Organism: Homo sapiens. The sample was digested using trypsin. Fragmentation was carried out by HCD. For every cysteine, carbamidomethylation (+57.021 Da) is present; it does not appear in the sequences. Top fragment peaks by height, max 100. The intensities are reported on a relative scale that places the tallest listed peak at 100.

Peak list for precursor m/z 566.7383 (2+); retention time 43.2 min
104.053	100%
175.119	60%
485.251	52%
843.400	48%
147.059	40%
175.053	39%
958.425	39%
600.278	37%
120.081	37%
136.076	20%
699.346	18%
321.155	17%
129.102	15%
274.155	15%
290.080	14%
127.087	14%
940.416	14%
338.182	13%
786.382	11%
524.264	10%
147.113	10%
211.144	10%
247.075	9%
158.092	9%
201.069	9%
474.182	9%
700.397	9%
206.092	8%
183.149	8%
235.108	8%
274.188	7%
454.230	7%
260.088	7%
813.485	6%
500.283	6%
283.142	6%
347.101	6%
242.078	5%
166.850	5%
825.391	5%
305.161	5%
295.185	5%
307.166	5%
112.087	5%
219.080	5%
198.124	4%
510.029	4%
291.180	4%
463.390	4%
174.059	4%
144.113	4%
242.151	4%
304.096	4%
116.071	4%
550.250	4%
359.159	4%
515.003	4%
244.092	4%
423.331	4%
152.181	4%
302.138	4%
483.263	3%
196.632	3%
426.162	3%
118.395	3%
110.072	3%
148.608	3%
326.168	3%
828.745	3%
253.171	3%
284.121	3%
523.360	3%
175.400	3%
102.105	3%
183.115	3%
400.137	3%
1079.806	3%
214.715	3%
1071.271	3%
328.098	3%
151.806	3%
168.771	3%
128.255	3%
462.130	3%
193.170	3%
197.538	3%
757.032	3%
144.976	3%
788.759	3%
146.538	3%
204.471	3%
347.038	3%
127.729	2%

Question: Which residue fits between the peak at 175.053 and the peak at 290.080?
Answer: Gap: 115.027 | Match: aspartate (D) | Residue mass: 115.027

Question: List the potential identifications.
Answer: [+43.0058]-MDGSVDFYR
Conf.: 99%

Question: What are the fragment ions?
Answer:
  104.053 imm(M)
  175.119 y1
  485.251 y3
  843.400 y7
  147.059 a1
  175.053 b1
  958.425 y8
  600.278 y4
  120.081 imm(F)
  136.076 imm(Y)
  699.346 y5
  321.155 y2-NH3
  290.080 b2
  940.416 y8-H2O
  338.182 y2
  786.382 y6
  158.092 y1-NH3
  260.088 int(DGS)
  347.101 b3
  242.078 int(DGS-H2O)
  825.391 y7-H2O
  112.087 imm(R-NH3)
  359.159 int(DGSV)
  426.162 int(DFY)

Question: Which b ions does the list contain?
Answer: b1, b2 and b3.

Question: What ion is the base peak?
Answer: m/z 104.053: imm(M), the immonium ion of methionine.

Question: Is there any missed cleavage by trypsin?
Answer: No.